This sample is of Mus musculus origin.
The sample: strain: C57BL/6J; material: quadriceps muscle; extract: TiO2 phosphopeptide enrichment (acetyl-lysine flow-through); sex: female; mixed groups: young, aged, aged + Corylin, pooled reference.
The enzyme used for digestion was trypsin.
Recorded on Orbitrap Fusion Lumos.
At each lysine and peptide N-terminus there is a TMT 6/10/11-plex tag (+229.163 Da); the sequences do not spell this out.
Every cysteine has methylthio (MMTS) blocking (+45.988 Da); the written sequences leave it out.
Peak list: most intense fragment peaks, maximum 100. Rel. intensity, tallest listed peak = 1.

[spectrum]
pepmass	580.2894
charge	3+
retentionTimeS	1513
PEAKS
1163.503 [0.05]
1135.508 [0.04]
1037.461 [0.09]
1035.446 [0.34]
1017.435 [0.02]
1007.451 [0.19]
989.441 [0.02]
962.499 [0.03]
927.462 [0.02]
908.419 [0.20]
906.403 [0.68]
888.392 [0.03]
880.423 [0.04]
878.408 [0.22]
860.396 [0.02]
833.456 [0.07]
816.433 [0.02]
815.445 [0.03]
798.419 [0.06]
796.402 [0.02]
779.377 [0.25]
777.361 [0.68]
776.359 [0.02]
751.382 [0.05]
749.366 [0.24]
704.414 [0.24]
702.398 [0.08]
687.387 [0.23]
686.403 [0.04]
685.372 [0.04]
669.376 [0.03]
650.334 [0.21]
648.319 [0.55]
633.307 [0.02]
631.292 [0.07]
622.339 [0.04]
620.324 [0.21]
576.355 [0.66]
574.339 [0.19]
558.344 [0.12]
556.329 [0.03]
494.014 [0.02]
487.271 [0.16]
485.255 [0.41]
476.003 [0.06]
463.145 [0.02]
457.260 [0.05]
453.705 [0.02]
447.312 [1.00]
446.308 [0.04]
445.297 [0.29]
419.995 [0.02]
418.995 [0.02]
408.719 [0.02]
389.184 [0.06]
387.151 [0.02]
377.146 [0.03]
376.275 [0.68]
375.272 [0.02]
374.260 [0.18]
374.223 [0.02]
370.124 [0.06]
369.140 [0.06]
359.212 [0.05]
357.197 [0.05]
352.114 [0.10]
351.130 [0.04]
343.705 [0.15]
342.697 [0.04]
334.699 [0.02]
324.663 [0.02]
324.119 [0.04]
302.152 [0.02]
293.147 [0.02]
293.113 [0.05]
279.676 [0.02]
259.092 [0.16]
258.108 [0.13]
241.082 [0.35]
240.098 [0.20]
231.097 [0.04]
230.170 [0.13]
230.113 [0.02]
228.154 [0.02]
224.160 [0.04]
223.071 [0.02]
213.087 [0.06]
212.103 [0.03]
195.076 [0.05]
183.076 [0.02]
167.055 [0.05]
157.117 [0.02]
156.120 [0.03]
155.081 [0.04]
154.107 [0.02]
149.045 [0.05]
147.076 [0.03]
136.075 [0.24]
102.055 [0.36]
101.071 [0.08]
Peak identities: 376.275 [y1 +K]; 445.297 [y2 +S[Dehydrated]]; 574.339 [y3 +E]; 702.398 [y4 +Q]; 359.212 [b1 +E]; 487.271 [b2 +Q]; 650.334 [b3 +Y]; 779.377 [b4 +E]; 908.419 [b5 +E]; 1037.461 [b6 +E]; 556.329 [y3-H2O]; 685.372 [y4-NH3]; 342.697 [y4-H2O^2]; 633.307 [b3-NH3]; 622.339 [a3]; 751.382 [a4]; 880.423 [a5]; 369.140 [int(EEQ-H2O)]; 387.151 [int(EEQ)]; 101.071 [Imm-Q]; 102.055 [Imm-E]; 136.075 [Imm-Y]; 230.170 [cleaved tag]
Hits:
1. EQYEEEQES[Dehydrated]K - strong, 90%
Molecular formula: C69[13C]8H117N15[15N]2O28
Mass error: +0.0 ppm
Backbone bonds with an ion: 9 of 9
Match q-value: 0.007
Protein match: Myosin-2 (Myh2, G3UW82)
Position in protein: 1352-1361
Protein's organism: Mus musculus
Order not fixed by the main ion series: none